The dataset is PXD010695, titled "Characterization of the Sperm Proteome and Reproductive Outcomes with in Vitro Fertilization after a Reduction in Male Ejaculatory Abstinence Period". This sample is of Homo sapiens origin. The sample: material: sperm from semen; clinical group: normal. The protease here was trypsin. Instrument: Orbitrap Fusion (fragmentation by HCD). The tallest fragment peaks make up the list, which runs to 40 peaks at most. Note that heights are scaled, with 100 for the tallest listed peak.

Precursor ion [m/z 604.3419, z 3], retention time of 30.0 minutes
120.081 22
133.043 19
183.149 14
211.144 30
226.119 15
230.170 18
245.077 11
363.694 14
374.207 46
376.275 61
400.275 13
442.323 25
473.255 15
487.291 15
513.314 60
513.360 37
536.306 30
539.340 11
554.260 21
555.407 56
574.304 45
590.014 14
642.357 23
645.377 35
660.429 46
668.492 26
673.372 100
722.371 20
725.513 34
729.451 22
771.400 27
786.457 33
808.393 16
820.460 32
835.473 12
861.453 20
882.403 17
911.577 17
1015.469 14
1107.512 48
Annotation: {"y4": 513.314, "y5": 642.357, "y6": 771.400, "y8": 1015.469, "b2": 442.323, "b3": 555.407, "b4": 668.492, "b5": 725.513, "b7": 911.577, "tag ion": 230.170}
Match: (+229.16)-LVLLGADEEEPQLR 99%
Modifications: a TMT 6/10/11-plex tag on the N-terminus; Formula: C77[13C]4H136N19[15N]O26; Theoretical neutral mass: 1810.0039 Da; Error: -0.0 ppm; Intensity explained: 26%; Bonds covered: 9 of 13; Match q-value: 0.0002; From protein: Thiamine-triphosphatase (THTPA, Q9BU02); Precursor neutral mass: 1810.004 Da; Residues whose order the peaks leave open: L1-V2, P11-R14